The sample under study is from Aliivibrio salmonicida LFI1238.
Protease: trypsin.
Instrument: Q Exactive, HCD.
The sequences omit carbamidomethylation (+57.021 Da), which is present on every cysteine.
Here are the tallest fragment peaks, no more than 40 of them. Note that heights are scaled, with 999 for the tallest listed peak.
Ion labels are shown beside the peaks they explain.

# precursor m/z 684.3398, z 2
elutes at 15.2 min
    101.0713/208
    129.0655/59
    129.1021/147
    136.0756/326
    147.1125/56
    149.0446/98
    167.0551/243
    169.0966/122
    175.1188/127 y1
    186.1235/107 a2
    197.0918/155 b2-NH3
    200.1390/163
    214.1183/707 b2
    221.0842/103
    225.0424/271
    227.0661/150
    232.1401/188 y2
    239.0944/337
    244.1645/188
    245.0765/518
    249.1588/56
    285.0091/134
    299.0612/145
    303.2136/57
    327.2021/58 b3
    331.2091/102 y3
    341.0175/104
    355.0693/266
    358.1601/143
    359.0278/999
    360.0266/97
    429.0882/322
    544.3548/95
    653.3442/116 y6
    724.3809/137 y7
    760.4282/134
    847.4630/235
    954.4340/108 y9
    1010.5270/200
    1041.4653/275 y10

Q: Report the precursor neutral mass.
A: 1366.665 Da, obtained as 2 × (m/z − 1.00728).

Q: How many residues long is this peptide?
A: A total of 13 residues.

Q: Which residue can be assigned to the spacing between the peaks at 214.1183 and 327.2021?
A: The residue matching the gap of 113.0838 is leucine or isoleucine (L/I), residue mass 113.0841.

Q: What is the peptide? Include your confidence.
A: VNLSDDAANHVGR
Confidence in the match: confident, 98%
Other possibilities: none close

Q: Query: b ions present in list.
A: b2 and b3.